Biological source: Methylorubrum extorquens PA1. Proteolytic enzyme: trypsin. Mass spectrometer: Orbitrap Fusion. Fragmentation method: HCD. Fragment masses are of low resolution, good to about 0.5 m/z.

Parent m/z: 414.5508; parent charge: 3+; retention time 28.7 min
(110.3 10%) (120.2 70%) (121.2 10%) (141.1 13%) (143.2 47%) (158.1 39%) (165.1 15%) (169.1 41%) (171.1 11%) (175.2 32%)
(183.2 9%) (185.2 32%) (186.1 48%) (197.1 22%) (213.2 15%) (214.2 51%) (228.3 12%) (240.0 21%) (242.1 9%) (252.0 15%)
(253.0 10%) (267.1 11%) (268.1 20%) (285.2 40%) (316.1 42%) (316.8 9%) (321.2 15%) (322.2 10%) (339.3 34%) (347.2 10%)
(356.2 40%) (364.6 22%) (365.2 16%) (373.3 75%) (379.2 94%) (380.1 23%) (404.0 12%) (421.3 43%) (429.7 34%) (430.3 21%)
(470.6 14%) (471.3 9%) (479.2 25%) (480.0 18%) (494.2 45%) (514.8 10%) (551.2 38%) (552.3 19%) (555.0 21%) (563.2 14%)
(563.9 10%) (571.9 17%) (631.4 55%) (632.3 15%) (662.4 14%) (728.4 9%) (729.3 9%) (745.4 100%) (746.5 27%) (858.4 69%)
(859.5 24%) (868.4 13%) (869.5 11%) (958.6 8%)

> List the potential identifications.
VNAVINHDGFR
Certainty: 99%
Lower-ranked matches: -

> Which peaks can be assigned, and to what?
F immonium 120.2
y1 175.2
a2 186.1
b2-NH3 197.1
b2 214.2
b3 285.2
y5²⁺ 316.1
y6²⁺ 373.3
y3 379.2
y3 M+1 380.1
y7²⁺ 429.7
y8²⁺ 479.2
y4 494.2
y9²⁺ 514.8
y10²⁺ 571.9
y5 631.4
y5 M+1 632.3
y6 745.4
y6 M+1 746.5
y7 858.4
y7 M+1 859.5

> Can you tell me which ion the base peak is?
The annotation at m/z 745.4 is y6, which stands for the last 6 residues (NHDGFR), charge 1+.

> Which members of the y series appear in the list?
y1, y3, y4, y5, y6, y7, y8, y9 and y10.

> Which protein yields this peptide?
Acyl CoA:acetate/3-ketoacid CoA transferase (KEC54_11815, A0A1P8QV87), residues 569 to 579 (not unique: other genes encoding it, 1).

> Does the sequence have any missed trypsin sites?
None.